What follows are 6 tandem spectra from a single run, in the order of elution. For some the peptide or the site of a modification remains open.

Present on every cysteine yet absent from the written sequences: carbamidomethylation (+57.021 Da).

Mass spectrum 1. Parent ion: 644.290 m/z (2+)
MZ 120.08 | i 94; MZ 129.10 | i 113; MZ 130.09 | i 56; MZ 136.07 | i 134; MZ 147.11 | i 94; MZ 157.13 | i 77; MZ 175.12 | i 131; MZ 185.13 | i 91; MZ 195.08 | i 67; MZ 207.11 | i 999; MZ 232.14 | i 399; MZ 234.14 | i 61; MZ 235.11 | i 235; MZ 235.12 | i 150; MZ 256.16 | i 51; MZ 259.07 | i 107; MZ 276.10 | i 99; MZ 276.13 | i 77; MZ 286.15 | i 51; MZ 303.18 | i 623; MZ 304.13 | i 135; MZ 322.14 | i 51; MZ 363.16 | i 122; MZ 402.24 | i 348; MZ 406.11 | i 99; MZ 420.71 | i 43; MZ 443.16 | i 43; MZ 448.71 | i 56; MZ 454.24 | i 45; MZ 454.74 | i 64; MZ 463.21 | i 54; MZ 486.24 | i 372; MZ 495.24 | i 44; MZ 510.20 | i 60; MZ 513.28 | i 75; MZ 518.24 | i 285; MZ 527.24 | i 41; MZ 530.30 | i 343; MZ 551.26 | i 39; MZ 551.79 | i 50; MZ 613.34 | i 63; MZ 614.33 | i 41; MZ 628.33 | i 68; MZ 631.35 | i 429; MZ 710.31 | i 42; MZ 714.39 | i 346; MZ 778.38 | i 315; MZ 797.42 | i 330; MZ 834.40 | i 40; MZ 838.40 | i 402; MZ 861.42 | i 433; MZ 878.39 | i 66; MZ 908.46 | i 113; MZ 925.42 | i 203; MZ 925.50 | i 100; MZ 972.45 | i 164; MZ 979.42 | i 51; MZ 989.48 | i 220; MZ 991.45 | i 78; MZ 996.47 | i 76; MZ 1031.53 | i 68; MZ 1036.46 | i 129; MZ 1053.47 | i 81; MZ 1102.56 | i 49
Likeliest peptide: SFQM[Oxidation]M[Oxidation]TQVAGR, probability 99%
Matched intensity: 63%; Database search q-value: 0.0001
Identified fragments:
MZ 120.08 | i 94 | annotation Imm-F; MZ 129.10 | i 113 | annotation ?; MZ 130.09 | i 56 | annotation ?; MZ 136.07 | i 134 | annotation ?; MZ 147.11 | i 94 | annotation ?; MZ 157.13 | i 77 | annotation ?; MZ 175.12 | i 131 | annotation y(1); MZ 185.13 | i 91 | annotation ?; MZ 195.08 | i 67 | annotation ?; MZ 207.11 | i 999 | annotation a(2); MZ 232.14 | i 399 | annotation y(2); MZ 234.14 | i 61 | annotation ?; MZ 235.11 | i 235 | annotation b(2); MZ 235.12 | i 150 | annotation ?; MZ 256.16 | i 51 | annotation ?; MZ 259.07 | i 107 | annotation ?; MZ 276.10 | i 99 | annotation QM[Oxidation] internal; MZ 276.13 | i 77 | annotation FQ internal; MZ 286.15 | i 51 | annotation y(3)-NH3; MZ 303.18 | i 623 | annotation y(3); MZ 304.13 | i 135 | annotation ?; MZ 322.14 | i 51 | annotation ?; MZ 363.16 | i 122 | annotation b(3); MZ 402.24 | i 348 | annotation y(4); MZ 406.11 | i 99 | annotation ?; MZ 420.71 | i 43 | annotation ?; MZ 443.16 | i 43 | annotation ?; MZ 448.71 | i 56 | annotation ?; MZ 454.24 | i 45 | annotation ?; MZ 454.74 | i 64 | annotation ?; MZ 463.21 | i 54 | annotation y(8)++; MZ 486.24 | i 372 | annotation ?; MZ 495.24 | i 44 | annotation y(9)-CH4SO++; MZ 510.20 | i 60 | annotation b(4); MZ 513.28 | i 75 | annotation y(5)-NH3; MZ 518.24 | i 285 | annotation y(9)-H2O++; MZ 527.24 | i 41 | annotation y(9)++; MZ 530.30 | i 343 | annotation y(5); MZ 551.26 | i 39 | annotation ?; MZ 551.79 | i 50 | annotation ?; MZ 613.34 | i 63 | annotation y(6)-H2O; MZ 614.33 | i 41 | annotation ?; MZ 628.33 | i 68 | annotation ?; MZ 631.35 | i 429 | annotation y(6); MZ 710.31 | i 42 | annotation ?; MZ 714.39 | i 346 | annotation y(7)-CH4SO; MZ 778.38 | i 315 | annotation y(7); MZ 797.42 | i 330 | annotation ?; MZ 834.40 | i 40 | annotation ?; MZ 838.40 | i 402 | annotation ?; MZ 861.42 | i 433 | annotation y(8)-CH4SO; MZ 878.39 | i 66 | annotation ?; MZ 908.46 | i 113 | annotation ?; MZ 925.42 | i 203 | annotation y(8); MZ 925.50 | i 100 | annotation ?; MZ 972.45 | i 164 | annotation ?; MZ 979.42 | i 51 | annotation ?; MZ 989.48 | i 220 | annotation y(9)-CH4SO; MZ 991.45 | i 78 | annotation ?; MZ 996.47 | i 76 | annotation ?; MZ 1031.53 | i 68 | annotation ?; MZ 1036.46 | i 129 | annotation y(9)-NH3; MZ 1053.47 | i 81 | annotation y(9); MZ 1102.56 | i 49 | annotation ?

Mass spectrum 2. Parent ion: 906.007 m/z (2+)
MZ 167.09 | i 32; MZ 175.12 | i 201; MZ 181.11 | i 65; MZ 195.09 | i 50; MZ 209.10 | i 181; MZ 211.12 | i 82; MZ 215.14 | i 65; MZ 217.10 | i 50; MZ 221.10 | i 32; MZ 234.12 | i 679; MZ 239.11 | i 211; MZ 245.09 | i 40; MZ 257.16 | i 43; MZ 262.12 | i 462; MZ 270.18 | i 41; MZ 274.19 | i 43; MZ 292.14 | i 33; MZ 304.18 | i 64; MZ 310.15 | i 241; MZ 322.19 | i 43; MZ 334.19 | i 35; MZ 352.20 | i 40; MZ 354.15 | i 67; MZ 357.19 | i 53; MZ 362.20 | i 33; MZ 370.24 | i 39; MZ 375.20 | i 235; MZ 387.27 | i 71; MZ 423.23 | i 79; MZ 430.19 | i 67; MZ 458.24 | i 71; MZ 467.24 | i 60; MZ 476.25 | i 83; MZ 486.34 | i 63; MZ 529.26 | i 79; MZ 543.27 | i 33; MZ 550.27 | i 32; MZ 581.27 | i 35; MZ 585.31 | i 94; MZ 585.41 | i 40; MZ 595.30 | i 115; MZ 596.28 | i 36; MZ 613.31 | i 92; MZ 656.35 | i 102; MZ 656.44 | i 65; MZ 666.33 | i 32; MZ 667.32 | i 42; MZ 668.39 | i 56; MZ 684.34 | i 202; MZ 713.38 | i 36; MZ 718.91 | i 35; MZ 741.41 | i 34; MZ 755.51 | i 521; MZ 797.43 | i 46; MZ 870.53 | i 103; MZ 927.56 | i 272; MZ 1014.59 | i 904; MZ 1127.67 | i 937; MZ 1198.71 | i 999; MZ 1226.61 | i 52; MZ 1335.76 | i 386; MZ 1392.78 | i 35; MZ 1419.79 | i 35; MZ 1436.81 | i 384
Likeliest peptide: NFITHAISGDVAVVIVR, probability 99%
Matched intensity: 93%; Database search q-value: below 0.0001
Identified fragments:
MZ 167.09 | i 32 | annotation ?; MZ 175.12 | i 201 | annotation y(1); MZ 181.11 | i 65 | annotation HA-CO internal; MZ 195.09 | i 50 | annotation ?; MZ 209.10 | i 181 | annotation HA internal; MZ 211.12 | i 82 | annotation TH-CO internal; MZ 215.14 | i 65 | annotation IT internal; MZ 217.10 | i 50 | annotation ?; MZ 221.10 | i 32 | annotation TH-H2O internal; MZ 234.12 | i 679 | annotation a(2); MZ 239.11 | i 211 | annotation TH internal; MZ 245.09 | i 40 | annotation b(2)-NH3; MZ 257.16 | i 43 | annotation y(2)-NH3; MZ 262.12 | i 462 | annotation b(2); MZ 270.18 | i 41 | annotation VAV internal; MZ 274.19 | i 43 | annotation y(2); MZ 292.14 | i 33 | annotation THA-H2O internal; MZ 304.18 | i 64 | annotation ?; MZ 310.15 | i 241 | annotation THA internal; MZ 322.19 | i 43 | annotation HAI internal; MZ 334.19 | i 35 | annotation ITH-H2O internal; MZ 352.20 | i 40 | annotation ITH internal; MZ 354.15 | i 67 | annotation ?; MZ 357.19 | i 53 | annotation b(3)-H2O; MZ 362.20 | i 33 | annotation FIT internal; MZ 370.24 | i 39 | annotation y(3)-NH3; MZ 375.20 | i 235 | annotation b(3); MZ 387.27 | i 71 | annotation y(3); MZ 423.23 | i 79 | annotation ITHA internal; MZ 430.19 | i 67 | annotation ?; MZ 458.24 | i 71 | annotation b(4)-H2O; MZ 467.24 | i 60 | annotation ?; MZ 476.25 | i 83 | annotation b(4); MZ 486.34 | i 63 | annotation y(4); MZ 529.26 | i 79 | annotation ?; MZ 543.27 | i 33 | annotation ?; MZ 550.27 | i 32 | annotation ?; MZ 581.27 | i 35 | annotation ?; MZ 585.31 | i 94 | annotation a(5); MZ 585.41 | i 40 | annotation y(5); MZ 595.30 | i 115 | annotation b(5)-H2O; MZ 596.28 | i 36 | annotation b(5)-NH3; MZ 613.31 | i 92 | annotation b(5); MZ 656.35 | i 102 | annotation a(6); MZ 656.44 | i 65 | annotation y(6); MZ 666.33 | i 32 | annotation b(6)-H2O; MZ 667.32 | i 42 | annotation b(6)-NH3; MZ 668.39 | i 56 | annotation y(13)++; MZ 684.34 | i 202 | annotation b(6); MZ 713.38 | i 36 | annotation ?; MZ 718.91 | i 35 | annotation y(14)++; MZ 741.41 | i 34 | annotation ?; MZ 755.51 | i 521 | annotation y(7); MZ 797.43 | i 46 | annotation b(7); MZ 870.53 | i 103 | annotation y(8); MZ 927.56 | i 272 | annotation y(9); MZ 1014.59 | i 904 | annotation y(10); MZ 1127.67 | i 937 | annotation y(11); MZ 1198.71 | i 999 | annotation y(12); MZ 1226.61 | i 52 | annotation b(12); MZ 1335.76 | i 386 | annotation y(13); MZ 1392.78 | i 35 | annotation ?; MZ 1419.79 | i 35 | annotation y(14)-NH3; MZ 1436.81 | i 384 | annotation y(14)

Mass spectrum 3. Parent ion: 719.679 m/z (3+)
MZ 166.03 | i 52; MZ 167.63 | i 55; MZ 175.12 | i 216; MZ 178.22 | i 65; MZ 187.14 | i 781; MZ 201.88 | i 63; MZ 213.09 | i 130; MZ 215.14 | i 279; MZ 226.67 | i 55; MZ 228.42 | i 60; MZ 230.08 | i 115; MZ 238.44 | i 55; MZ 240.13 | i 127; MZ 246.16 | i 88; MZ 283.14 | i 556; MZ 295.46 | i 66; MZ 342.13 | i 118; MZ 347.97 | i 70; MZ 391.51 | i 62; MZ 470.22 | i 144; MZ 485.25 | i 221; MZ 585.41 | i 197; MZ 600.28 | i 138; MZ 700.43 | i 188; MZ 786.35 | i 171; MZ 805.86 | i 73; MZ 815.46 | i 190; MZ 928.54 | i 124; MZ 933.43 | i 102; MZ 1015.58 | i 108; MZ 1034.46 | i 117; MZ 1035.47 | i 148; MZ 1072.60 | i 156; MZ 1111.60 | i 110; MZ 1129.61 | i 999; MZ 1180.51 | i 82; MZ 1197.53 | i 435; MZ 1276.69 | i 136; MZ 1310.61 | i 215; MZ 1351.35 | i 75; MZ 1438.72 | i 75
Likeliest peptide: TLYPDEKIYTFWDYFR, probability 99%
Matched intensity: 45%; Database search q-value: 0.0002
Identified fragments:
MZ 166.03 | i 52 | annotation ?; MZ 167.63 | i 55 | annotation ?; MZ 175.12 | i 216 | annotation y(1); MZ 178.22 | i 65 | annotation ?; MZ 187.14 | i 781 | annotation a(2); MZ 201.88 | i 63 | annotation ?; MZ 213.09 | i 130 | annotation ?; MZ 215.14 | i 279 | annotation b(2); MZ 226.67 | i 55 | annotation ?; MZ 228.42 | i 60 | annotation ?; MZ 230.08 | i 115 | annotation ?; MZ 238.44 | i 55 | annotation ?; MZ 240.13 | i 127 | annotation ?; MZ 246.16 | i 88 | annotation ?; MZ 283.14 | i 556 | annotation ?; MZ 295.46 | i 66 | annotation ?; MZ 342.13 | i 118 | annotation PDE internal; MZ 347.97 | i 70 | annotation ?; MZ 391.51 | i 62 | annotation ?; MZ 470.22 | i 144 | annotation PDEK internal; MZ 485.25 | i 221 | annotation y(3); MZ 585.41 | i 197 | annotation ?; MZ 600.28 | i 138 | annotation y(4); MZ 700.43 | i 188 | annotation ?; MZ 786.35 | i 171 | annotation y(5); MZ 805.86 | i 73 | annotation ?; MZ 815.46 | i 190 | annotation ?; MZ 928.54 | i 124 | annotation ?; MZ 933.43 | i 102 | annotation y(6); MZ 1015.58 | i 108 | annotation ?; MZ 1034.46 | i 117 | annotation y(7); MZ 1035.47 | i 148 | annotation y(7) isotope; MZ 1072.60 | i 156 | annotation ?; MZ 1111.60 | i 110 | annotation ?; MZ 1129.61 | i 999 | annotation ?; MZ 1180.51 | i 82 | annotation y(8)-NH3; MZ 1197.53 | i 435 | annotation y(8); MZ 1276.69 | i 136 | annotation ?; MZ 1310.61 | i 215 | annotation y(9); MZ 1351.35 | i 75 | annotation ?; MZ 1438.72 | i 75 | annotation y(10)

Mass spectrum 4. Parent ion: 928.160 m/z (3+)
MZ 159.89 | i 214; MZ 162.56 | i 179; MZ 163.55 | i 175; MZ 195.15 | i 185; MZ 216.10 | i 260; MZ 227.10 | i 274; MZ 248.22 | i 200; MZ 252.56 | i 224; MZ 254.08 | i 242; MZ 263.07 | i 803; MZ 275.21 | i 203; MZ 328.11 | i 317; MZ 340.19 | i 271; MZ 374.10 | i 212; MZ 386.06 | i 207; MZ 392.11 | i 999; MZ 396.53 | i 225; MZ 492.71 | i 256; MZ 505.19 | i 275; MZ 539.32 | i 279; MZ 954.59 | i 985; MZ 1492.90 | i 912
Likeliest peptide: M[Oxidation]DELQNTISEIPELAKPVSVVNLVK, probability 60%
Identified fragments:
MZ 159.89 | i 214 | annotation ?; MZ 162.56 | i 179 | annotation ?; MZ 163.55 | i 175 | annotation ?; MZ 195.15 | i 185 | annotation ?; MZ 216.10 | i 260 | annotation NT internal; MZ 227.10 | i 274 | annotation PE internal; MZ 248.22 | i 200 | annotation ?; MZ 252.56 | i 224 | annotation ?; MZ 254.08 | i 242 | annotation ?; MZ 263.07 | i 803 | annotation b(2); MZ 275.21 | i 203 | annotation ?; MZ 328.11 | i 317 | annotation b(3)-CH4SO; MZ 340.19 | i 271 | annotation EIP internal; MZ 374.10 | i 212 | annotation b(3)-H2O; MZ 386.06 | i 207 | annotation ?; MZ 392.11 | i 999 | annotation b(3); MZ 396.53 | i 225 | annotation ?; MZ 492.71 | i 256 | annotation ?; MZ 505.19 | i 275 | annotation b(4); MZ 539.32 | i 279 | annotation PELAK internal; MZ 954.59 | i 985 | annotation y(9); MZ 1492.90 | i 912 | annotation y(14)

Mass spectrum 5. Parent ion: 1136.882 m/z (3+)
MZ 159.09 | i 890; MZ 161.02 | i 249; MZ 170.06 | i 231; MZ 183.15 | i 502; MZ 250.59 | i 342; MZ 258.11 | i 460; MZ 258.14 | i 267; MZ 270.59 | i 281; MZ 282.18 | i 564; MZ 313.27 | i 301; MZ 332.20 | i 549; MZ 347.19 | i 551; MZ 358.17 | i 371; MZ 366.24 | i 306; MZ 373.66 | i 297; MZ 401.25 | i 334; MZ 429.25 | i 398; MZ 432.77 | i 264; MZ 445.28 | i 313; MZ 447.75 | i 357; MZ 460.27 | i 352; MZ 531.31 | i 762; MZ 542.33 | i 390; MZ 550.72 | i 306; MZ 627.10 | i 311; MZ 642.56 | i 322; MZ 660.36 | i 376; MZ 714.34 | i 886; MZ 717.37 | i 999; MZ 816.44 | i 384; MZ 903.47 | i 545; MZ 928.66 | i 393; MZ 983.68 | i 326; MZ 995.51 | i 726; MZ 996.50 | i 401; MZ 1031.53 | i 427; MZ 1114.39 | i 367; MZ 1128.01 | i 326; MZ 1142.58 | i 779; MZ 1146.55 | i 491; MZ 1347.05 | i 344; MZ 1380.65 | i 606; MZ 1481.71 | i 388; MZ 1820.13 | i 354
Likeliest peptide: NKDENLPIAFLISGDGGWTSFDQSVGEALAEK, probability 90%
Matched intensity: 64%; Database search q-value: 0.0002
Identified fragments:
MZ 159.09 | i 890 | annotation Imm-W; MZ 161.02 | i 249 | annotation ?; MZ 170.06 | i 231 | annotation ?; MZ 183.15 | i 502 | annotation ?; MZ 250.59 | i 342 | annotation ?; MZ 258.11 | i 460 | annotation GEA internal; MZ 258.14 | i 267 | annotation y(2)-H2O; MZ 270.59 | i 281 | annotation ?; MZ 282.18 | i 564 | annotation PIA internal; MZ 313.27 | i 301 | annotation ?; MZ 332.20 | i 549 | annotation IAF internal; MZ 347.19 | i 551 | annotation y(3); MZ 358.17 | i 371 | annotation b(3); MZ 366.24 | i 306 | annotation ?; MZ 373.66 | i 297 | annotation ?; MZ 401.25 | i 334 | annotation ?; MZ 429.25 | i 398 | annotation PIAF internal; MZ 432.77 | i 264 | annotation ?; MZ 445.28 | i 313 | annotation IAFL internal; MZ 447.75 | i 357 | annotation ?; MZ 460.27 | i 352 | annotation y(4); MZ 531.31 | i 762 | annotation y(5); MZ 542.33 | i 390 | annotation PIAFL internal; MZ 550.72 | i 306 | annotation ?; MZ 627.10 | i 311 | annotation ?; MZ 642.56 | i 322 | annotation ?; MZ 660.36 | i 376 | annotation y(6); MZ 714.34 | i 886 | annotation b(6); MZ 717.37 | i 999 | annotation y(7); MZ 816.44 | i 384 | annotation y(8); MZ 903.47 | i 545 | annotation y(9); MZ 928.66 | i 393 | annotation ?; MZ 983.68 | i 326 | annotation ?; MZ 995.51 | i 726 | annotation b(9); MZ 996.50 | i 401 | annotation ?; MZ 1031.53 | i 427 | annotation y(10); MZ 1114.39 | i 367 | annotation ?; MZ 1128.01 | i 326 | annotation ?; MZ 1142.58 | i 779 | annotation b(10); MZ 1146.55 | i 491 | annotation y(11); MZ 1347.05 | i 344 | annotation ?; MZ 1380.65 | i 606 | annotation y(13); MZ 1481.71 | i 388 | annotation y(14); MZ 1820.13 | i 354 | annotation ?

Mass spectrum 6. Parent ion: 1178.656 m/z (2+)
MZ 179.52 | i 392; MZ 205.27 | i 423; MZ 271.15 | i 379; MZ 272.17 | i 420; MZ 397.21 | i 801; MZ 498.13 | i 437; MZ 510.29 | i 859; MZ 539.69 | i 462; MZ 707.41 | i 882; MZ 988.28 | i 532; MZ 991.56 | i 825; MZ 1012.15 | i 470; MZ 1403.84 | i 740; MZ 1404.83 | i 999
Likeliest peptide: [Gln->pyro-Glu]-QITALENSISILVGQVPQPIPR, probability 90%
Matched intensity: 44%; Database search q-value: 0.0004
Identified fragments:
MZ 179.52 | i 392 | annotation ?; MZ 205.27 | i 423 | annotation ?; MZ 271.15 | i 379 | annotation ?; MZ 272.17 | i 420 | annotation y(2); MZ 397.21 | i 801 | annotation b(4); MZ 498.13 | i 437 | annotation ?; MZ 510.29 | i 859 | annotation b(5); MZ 539.69 | i 462 | annotation ?; MZ 707.41 | i 882 | annotation y(6); MZ 988.28 | i 532 | annotation ?; MZ 991.56 | i 825 | annotation y(9); MZ 1012.15 | i 470 | annotation ?; MZ 1403.84 | i 740 | annotation ?; MZ 1404.83 | i 999 | annotation ?

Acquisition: The sample was taken from Flavobacterium johnsoniae UW101. The sample: strain: UW101; material: soluble fraction; extract: SDS-PAGE gel bands, trypsin digest. The proteins had been digested by trypsin. These spectra were measured on Orbitrap Fusion Lumos.